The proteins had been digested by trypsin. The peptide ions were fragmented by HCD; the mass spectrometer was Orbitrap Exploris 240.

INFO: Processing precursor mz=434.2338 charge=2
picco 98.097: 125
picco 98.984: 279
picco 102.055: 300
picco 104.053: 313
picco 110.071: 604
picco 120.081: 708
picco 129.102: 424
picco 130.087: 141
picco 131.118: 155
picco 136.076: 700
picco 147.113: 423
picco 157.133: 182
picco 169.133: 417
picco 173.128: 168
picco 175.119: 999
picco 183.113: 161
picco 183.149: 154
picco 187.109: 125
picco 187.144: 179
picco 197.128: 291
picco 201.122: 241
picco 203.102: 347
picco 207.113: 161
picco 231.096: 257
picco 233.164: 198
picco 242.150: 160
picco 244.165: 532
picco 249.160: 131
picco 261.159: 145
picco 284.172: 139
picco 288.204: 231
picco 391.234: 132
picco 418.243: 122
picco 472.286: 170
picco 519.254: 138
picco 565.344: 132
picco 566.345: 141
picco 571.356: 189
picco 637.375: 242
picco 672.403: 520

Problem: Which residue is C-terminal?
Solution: Residue: lysine (K).

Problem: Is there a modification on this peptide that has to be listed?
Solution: No, none to report.

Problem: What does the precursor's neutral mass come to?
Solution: The expression (m/z − 1.00728) × 2 evaluates to 866.453 Da.

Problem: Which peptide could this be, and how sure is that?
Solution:
1) TEVFFPK (prob. 95%)

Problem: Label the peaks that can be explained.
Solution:
| m/z | ion |
|---|---|
| 147.11 | y1+ |
| 244.17 | y2+ |
| 391.23 | y3+ |
| 637.38 | y5+ |
| 231.10 | b2+ |
| 129.10 | y1-H2O+ |
| 130.09 | y1-NH3+ |
| 203.10 | a2+ |
| 102.06 | imm. E |
| 120.08 | imm. F |

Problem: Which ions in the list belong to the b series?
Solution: b2.

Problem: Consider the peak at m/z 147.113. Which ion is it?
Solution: The ion at m/z 147.113 is y1+, corresponding to the last residue (K), charge 1+.